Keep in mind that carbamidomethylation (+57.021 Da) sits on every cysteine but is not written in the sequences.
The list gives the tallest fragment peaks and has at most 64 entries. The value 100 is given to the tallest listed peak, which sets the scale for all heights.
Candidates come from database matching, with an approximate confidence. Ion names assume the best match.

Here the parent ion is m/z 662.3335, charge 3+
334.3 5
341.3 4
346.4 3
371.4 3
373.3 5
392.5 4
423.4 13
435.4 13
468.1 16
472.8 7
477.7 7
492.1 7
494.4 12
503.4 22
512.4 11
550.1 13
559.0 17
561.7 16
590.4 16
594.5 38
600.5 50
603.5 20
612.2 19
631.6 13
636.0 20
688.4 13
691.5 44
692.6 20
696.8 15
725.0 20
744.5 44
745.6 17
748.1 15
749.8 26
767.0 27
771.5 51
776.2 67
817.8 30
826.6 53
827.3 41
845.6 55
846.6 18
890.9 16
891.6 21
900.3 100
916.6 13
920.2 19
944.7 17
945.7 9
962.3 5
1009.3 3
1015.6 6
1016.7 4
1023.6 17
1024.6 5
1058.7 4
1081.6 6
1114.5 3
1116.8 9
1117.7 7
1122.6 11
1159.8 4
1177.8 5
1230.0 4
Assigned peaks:
503.4,y4
590.4,y5
691.5,y6
346.4,y6++
845.6,y8
423.4,y8++
944.7,y9
472.8,y9++
1015.6,y10
1116.8,y11
559.0,y11++
1230.0,y12
776.2,y15++
826.6,y16++
900.3,y17++
334.3,b3
435.4,b4
920.2,b18++
371.4,y3-H2O
550.1,y11-H2O++
817.8,y16-H2O++
1023.6,b10-H2O
512.4,b10-H2O++
1122.6,b11-H2O
603.5,b12-H2O++
692.6,y6 isotope
846.6,y8 isotope
945.7,y9 isotope
1016.7,y10 isotope
1024.6,b10-H2O isotope
1117.7,y11 isotope
Potential peptides:
- GEFTGTYITAVT(-18.01)ATSNEIK, 85%
Modified residues: dehydration on T12; Formula: C88H137N21O31; Matched intensity: 53%; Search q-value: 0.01; Protein: Avidin (AVD, P02701); Position in protein: 51-69; Taxon: Gallus gallus

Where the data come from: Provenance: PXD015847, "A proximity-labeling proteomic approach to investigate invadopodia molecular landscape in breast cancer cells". The sample analysed here came from Homo sapiens. Recorded for this sample: strain: MDA-MB-231; material: cells; extract: avidin pulldown of biotinylated proteins. The sample was digested using trypsin. The mass spectrometer used for acquisition was LTQ Orbitrap Velos. Fragment tolerance: 0.5 m/z.